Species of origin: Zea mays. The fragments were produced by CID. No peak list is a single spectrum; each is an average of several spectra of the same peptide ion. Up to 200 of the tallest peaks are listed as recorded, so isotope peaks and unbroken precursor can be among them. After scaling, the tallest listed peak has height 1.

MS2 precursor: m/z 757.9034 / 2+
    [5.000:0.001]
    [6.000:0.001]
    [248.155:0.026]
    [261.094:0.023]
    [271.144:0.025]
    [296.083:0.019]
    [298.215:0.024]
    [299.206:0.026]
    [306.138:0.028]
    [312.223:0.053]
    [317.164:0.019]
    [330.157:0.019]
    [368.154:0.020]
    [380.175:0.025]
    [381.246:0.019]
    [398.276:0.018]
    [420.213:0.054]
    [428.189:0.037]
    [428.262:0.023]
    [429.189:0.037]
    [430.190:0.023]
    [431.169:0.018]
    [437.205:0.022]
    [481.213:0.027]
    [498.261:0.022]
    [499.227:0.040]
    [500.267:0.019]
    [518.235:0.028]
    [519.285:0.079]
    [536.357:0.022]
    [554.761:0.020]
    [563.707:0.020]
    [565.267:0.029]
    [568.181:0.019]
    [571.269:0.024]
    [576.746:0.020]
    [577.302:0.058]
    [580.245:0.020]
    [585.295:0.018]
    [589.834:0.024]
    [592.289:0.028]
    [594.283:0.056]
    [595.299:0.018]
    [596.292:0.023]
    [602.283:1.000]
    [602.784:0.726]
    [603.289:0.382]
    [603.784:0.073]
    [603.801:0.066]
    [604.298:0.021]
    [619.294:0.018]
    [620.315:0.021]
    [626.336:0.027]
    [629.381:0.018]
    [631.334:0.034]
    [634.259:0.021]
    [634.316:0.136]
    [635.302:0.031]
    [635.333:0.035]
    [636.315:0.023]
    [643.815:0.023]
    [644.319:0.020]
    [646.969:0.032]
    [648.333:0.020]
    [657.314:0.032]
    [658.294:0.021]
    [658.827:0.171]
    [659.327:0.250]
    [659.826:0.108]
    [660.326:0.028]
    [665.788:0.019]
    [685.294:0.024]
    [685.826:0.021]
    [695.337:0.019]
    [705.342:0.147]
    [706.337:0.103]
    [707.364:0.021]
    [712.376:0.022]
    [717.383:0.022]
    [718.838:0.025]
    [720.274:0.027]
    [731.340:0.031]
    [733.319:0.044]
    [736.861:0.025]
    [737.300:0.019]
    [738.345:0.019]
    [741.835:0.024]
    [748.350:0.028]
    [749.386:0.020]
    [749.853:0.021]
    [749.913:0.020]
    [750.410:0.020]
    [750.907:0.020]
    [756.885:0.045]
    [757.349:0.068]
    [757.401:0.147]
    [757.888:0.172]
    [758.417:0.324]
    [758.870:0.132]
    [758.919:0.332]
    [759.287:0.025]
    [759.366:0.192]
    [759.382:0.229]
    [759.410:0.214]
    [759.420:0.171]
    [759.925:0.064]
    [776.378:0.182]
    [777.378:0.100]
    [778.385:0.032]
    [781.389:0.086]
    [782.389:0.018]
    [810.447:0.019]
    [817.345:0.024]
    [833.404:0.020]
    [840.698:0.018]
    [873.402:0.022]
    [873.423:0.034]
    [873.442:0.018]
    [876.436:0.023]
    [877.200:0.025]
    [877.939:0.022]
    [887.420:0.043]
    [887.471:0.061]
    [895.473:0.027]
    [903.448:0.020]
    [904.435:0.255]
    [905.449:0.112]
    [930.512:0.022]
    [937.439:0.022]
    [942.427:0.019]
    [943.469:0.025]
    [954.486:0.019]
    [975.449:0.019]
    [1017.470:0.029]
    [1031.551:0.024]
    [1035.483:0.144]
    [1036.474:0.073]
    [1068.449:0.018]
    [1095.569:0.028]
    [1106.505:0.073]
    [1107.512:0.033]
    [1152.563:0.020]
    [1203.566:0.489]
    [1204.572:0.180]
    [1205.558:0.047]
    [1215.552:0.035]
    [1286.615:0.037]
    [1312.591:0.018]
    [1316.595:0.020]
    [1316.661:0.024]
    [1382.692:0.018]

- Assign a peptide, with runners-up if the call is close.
    VVIPAMQAADVASSR (confident)

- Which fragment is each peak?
  b3+: 312.223
y8-NH3++: 380.175
internal-VIPA: 381.246
y4+: 420.213
internal-PAMQ: 428.189
internal-PAMQA: 499.227
y10++: 518.235
y5+: 519.285
y12++: 602.283
y12++ iso1: 602.784
y12++ iso2: 603.289
y12++ iso3: 603.784
y6+: 634.316
y13++: 658.827
y13++ iso1: 659.327
y13++ iso2: 659.826
y13++ iso3: 660.326
y7+: 705.342
y7+ iso1: 706.337
prec-NH3++: 749.386
prec++: 757.888
y8+: 776.378
y8+ iso1: 777.378
y8+ iso2: 778.385
b8+: 810.447
y9-NH3+: 887.420
y9+: 904.435
y9+ iso1: 905.449
y10-H2O+: 1017.470
y10+: 1035.483
y10+ iso1: 1036.474
b11+: 1095.569
y11+: 1106.505
y11+ iso1: 1107.512
y12+: 1203.566
y12+ iso1: 1204.572
y12+ iso2: 1205.558
y13+: 1316.661

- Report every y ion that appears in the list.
  y4, y5, y6, y7, y8, y9, y10, y11, y12 and y13.

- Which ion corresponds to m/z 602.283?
  m/z 602.283 is assigned as y12++, that is, the last 12 residues (PAMQAADVASSR), charge 2+.

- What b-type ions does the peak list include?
  b3, b8 and b11.